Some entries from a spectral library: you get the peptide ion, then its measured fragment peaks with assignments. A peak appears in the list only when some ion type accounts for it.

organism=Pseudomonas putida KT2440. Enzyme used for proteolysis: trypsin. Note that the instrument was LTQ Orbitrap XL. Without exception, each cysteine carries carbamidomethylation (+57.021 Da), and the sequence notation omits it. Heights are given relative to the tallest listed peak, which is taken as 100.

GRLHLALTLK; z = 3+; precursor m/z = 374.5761
84.081 [26] [imm(K-NH3)]
86.097 [100] [imm(L/I)]
129.102 [32] [y(1)-H2O]
130.086 [22] [y(1)-NH3]
147.112 [24] [y(1)]
232.639 [13] [b(4)²⁺]
260.196 [2] [y(2)]
289.181 [12] [b(5)²⁺]
324.700 [23] [b(6)²⁺]
361.246 [2] [y(3)]
381.243 [11] [b(7)²⁺]
422.759 [12] [b(8)-H2O²⁺]
464.272 [36] [b(4)]
474.330 [2] [y(4)]
545.365 [13] [y(5)]
Certainty: 99%

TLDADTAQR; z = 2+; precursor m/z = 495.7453
74.061 [8] [a(1)]
86.097 [25] [imm(L/I)]
101.071 [4] [imm(Q)]
175.119 [34] [y(1)]
187.144 [100] [a(2)]
215.139 [12] [b(2)]
322.159 [15] [y(6)-H2O²⁺]
475.265 [2] [y(4)]
590.281 [4] [y(5)]
661.324 [10] [y(6)]
776.350 [56] [y(7)]
Certainty: 99%